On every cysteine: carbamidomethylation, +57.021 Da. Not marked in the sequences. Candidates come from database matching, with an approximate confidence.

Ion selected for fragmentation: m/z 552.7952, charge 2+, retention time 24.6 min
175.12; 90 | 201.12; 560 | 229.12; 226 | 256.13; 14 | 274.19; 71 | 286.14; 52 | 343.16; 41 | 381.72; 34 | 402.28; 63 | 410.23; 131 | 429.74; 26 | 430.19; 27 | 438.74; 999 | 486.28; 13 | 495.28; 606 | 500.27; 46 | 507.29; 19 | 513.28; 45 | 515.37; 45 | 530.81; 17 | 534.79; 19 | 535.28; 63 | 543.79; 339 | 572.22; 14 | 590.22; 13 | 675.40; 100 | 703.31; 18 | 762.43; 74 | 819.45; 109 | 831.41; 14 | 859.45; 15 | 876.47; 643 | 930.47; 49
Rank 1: DLGGSCLKVR
Chance of being right: 0.99
Could also be: none found
PTMs: only the fixed ones
Explained intensity: 95%
Peak annotations: y1+ = 175.12, y2+ = 274.19, y3+ = 402.28, y4+ = 515.37, y5+ = 675.40, y6+ = 762.43, y6++ = 381.72, y7+ = 819.45, y7++ = 410.23, y8+ = 876.47, y8++ = 438.74, y9++ = 495.28, b2+ = 229.12, b3+ = 286.14, b4+ = 343.16, b5+ = 430.19, b6+ = 590.22, b7+ = 703.31, b8+ = 831.41, b9+ = 930.47, y8-NH3+ = 859.45, y8-H2O++ = 429.74, y9-H2O++ = 486.28, b6-H2O+ = 572.22, a2+ = 201.12, precursor-H2O++ = 543.79

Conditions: Conditions of this sample: run type: standard. Ion dissociation was performed by HCD. No biological sample was used; the peptides were synthesised.